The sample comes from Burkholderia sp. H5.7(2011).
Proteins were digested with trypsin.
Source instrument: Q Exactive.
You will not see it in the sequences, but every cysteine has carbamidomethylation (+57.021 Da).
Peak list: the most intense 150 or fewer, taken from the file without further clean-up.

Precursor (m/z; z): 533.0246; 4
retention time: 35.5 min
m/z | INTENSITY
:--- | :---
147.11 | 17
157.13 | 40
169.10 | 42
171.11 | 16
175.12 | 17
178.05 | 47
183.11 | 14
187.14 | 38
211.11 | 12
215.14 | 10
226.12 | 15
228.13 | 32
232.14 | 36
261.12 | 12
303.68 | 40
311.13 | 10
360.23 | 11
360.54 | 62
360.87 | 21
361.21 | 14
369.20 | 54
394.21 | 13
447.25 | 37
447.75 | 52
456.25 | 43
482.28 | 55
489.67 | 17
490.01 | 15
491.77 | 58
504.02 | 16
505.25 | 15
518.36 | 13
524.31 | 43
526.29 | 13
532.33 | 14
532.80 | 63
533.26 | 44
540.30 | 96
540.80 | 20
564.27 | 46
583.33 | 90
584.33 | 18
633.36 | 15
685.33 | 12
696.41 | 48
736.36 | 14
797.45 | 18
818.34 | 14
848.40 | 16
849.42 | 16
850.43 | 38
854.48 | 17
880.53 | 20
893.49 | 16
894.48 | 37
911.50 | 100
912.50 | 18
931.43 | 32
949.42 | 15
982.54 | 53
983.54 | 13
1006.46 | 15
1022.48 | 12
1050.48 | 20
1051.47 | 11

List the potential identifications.
LNADRDYTTPAGGTLTLHGR 99%

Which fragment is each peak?
175.12 is y1, 232.14 is y2, 369.20 is y3, 482.28 is y4, 583.33 is y5, 696.41 is y6, 854.48 is y8, 911.50 is y9, 456.25 is y9 2+, 982.54 is y10, 491.77 is y10 2+, 540.30 is y11 2+, 360.54 is y11 3+, 394.21 is y12 3+, 228.13 is b2, 685.33 is b6, 1050.48 is b9, 893.49 is y9-H2O, 894.48 is y9-NH3, 447.25 is y9-H2O 2+, 211.11 is b2-NH3, 931.43 is b8-H2O, 1022.48 is a9, 169.10 is int(PA), 187.14 is int(TL-CO), 215.14 is int(TL), 226.12 is int(PAG), 360.87 is y11 3+ iso1, 361.21 is y11 3+ iso2, 540.80 is y11 2+ iso1, 584.33 is y5 iso1, 912.50 is y9 iso1, 983.54 is y10 iso1

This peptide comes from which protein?
Malate synthase G (glcB, A0AAW3NCS4, Burkholderia ubonensis), residues 311 to 330.

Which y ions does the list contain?
y1, y2, y3, y4, y5, y6, y8, y9, y10, y11 and y12.